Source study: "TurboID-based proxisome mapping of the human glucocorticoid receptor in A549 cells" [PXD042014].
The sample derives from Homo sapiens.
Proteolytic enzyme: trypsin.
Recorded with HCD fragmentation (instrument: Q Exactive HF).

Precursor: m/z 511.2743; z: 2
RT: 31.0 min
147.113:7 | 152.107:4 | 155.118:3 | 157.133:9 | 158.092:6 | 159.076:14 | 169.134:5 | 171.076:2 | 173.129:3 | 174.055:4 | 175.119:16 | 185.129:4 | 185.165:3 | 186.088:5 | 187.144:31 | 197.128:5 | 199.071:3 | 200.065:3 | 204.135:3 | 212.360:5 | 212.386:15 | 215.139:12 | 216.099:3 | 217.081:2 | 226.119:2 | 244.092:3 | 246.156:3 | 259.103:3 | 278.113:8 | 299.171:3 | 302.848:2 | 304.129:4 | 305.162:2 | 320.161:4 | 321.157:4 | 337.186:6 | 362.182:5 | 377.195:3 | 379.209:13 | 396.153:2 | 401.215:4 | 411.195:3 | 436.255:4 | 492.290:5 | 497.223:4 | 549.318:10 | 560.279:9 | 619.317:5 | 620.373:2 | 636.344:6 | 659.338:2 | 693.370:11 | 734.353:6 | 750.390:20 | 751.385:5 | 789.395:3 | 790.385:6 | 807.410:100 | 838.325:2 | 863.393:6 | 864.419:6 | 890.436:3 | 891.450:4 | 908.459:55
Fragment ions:
158.092,y1-NH3
159.076,TG internal
175.119,y1
187.144,a2
197.128,b2-H2O
215.139,b2
216.099,TGG internal
259.103,GGGS internal
305.162,y2-NH3
362.182,y3-NH3
379.209,y3
492.290,y4
549.318,y5
619.317,y6-NH3
636.344,y6
693.370,y7
750.390,y8
789.395,y9-H2O
790.385,y9-NH3
807.410,y9
908.459,y10
Shortlist:
* ITGGGSGIGFR (0.99)
Modified residues: none
Elemental formula: C44H72N14O14
Theoretical neutral mass: 1020.5352 Da
Error: -1.2 ppm
Intensity explained: 64%
Protein's organism: Homo sapiens
Neutral mass: 1020.534 Da
Cleavage: one end was not made by the enzyme
Order not shown by the fragments: G9-F10